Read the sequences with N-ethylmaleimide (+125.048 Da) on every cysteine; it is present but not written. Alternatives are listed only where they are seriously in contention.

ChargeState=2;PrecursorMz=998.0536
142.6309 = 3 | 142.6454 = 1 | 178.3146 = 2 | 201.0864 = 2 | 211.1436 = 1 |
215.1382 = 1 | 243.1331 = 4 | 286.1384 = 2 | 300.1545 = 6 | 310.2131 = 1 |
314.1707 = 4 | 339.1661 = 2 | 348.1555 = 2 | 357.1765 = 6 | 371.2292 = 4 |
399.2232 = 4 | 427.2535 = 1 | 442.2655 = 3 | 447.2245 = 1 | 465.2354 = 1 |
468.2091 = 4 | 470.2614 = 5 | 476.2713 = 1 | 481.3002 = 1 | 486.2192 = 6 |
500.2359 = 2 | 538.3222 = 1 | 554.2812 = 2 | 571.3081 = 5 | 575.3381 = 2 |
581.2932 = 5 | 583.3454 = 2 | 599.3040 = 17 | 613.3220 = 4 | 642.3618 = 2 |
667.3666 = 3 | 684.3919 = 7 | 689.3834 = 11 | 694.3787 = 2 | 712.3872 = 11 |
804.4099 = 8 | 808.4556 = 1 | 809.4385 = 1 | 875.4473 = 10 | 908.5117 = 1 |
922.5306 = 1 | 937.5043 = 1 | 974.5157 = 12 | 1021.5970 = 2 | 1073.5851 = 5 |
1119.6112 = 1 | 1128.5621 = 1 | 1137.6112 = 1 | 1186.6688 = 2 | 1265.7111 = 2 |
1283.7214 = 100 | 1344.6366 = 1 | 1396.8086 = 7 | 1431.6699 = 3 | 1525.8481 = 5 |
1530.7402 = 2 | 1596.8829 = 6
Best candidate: IEGVAEIPLVVADNVESIK
Est. probability: 99%
Modified residues: none; Elemental formula: C89H151N21O30; Monoisotopic mass: 1994.0936 Da; Error: -0.5 ppm; Matched intensity: 84%; Bond coverage: 14 of 18
Fragment annotation: 476.2713: y4 | 575.3381: y5 | 689.3834: y6 | 804.4099: y7 | 875.4473: y8 | 974.5157: y9 | 1073.5851: y10 | 1186.6688: y11 | 1283.7214: y12 | 642.3618: y12++ | 1396.8086: y13 | 1525.8481: y14 | 1596.8829: y15 | 243.1331: b2 | 300.1545: b3 | 399.2232: b4 | 470.2614: b5 | 599.3040: b6 | 712.3872: b7 | 809.4385: b8 | 922.5306: b9 | 1021.5970: b10 | 1265.7111: y12-H2O | 581.2932: b6-H2O | 694.3787: b7-H2O | 215.1382: a2 | 371.2292: a4 | 442.2655: a5 | 571.3081: a6 | 684.3919: a7 | 201.0864: int. AE | 211.1436: int. IP | 286.1384: int. EGV | 310.2131: int. PLV | 314.1707: int. AEI | 357.1765: int. EGVA

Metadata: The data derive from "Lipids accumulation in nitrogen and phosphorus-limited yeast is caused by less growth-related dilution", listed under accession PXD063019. Species in the dataset: Yarrowia lipolytica and Rhodotorula toruloides. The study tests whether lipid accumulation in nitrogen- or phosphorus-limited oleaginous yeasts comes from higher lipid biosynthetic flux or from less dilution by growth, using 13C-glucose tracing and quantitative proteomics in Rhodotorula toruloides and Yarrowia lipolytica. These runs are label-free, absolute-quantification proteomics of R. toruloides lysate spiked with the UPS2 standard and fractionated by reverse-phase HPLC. Peptides were generated by digestion with trypsin. Fragmentation used: HCD.